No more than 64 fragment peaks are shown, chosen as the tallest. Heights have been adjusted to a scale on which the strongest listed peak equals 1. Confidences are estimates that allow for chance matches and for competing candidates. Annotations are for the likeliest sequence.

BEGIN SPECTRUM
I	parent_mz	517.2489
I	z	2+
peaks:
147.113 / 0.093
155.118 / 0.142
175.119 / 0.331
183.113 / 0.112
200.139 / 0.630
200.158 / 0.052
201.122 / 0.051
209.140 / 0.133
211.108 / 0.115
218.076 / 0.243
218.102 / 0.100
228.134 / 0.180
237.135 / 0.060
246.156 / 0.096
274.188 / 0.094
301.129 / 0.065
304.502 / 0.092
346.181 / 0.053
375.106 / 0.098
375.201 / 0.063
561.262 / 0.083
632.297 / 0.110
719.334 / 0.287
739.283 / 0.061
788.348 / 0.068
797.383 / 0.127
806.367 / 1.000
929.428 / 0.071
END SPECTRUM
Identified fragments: y(1) = 175.119 | y(2) = 246.156 | y(3) = 375.201 | y(5) = 561.262 | y(6) = 632.297 | y(7) = 719.334 | y(8) = 806.367 | b(2) = 228.134 | b(8) = 788.348 | b(2)-NH3 = 211.108 | a(2) = 200.139 | internal LS-H2O = 183.113 | internal LS = 201.122
Leading candidate: NLSSAGEEAR, 0.99
Modified residues: none; Chemical formula: C40H68N14O18; Theoretical neutral mass: 1032.4836 Da; Backbone bonds with an ion: 7 of 9; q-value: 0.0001; Source protein: Plakophilin-4 (PKP4, Q99569); Location: 699-708; Protein's organism: Homo sapiens; Order taken from the database: N1-L2, G6-E7

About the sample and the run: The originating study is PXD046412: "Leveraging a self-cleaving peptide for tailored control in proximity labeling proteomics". Sample origin: Homo sapiens. Sample details: material: cells; extract: streptavidin pull-down of biotinylated proteins. Digestion enzyme: trypsin. Instrument for these spectra: Q Exactive HF. These are deconvoluted peaks, so an ion of higher charge, the precursor included, can appear at its 1+ m/z.